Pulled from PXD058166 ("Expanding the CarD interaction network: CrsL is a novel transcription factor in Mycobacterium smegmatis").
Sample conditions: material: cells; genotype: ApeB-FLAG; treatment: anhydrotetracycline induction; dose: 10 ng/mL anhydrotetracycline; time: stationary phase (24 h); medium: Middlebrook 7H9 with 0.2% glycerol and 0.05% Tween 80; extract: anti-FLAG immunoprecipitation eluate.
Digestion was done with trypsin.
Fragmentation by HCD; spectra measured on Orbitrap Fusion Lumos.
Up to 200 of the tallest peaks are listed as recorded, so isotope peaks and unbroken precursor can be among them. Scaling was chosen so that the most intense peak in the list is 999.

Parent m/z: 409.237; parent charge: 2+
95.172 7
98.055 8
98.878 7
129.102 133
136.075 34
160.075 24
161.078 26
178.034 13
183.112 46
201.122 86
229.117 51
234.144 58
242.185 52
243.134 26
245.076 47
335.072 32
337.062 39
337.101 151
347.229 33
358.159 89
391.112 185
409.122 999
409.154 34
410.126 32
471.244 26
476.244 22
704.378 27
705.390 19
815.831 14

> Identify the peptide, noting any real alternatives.
LDELLKS
Match confidence: 98%

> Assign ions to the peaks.
201.122 a2 | 229.117 b2 | 234.144 y2 | 347.229 y3 | 358.159 b3 | 471.244 b4 | 704.378 y6

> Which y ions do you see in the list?
y2, y3 and y6.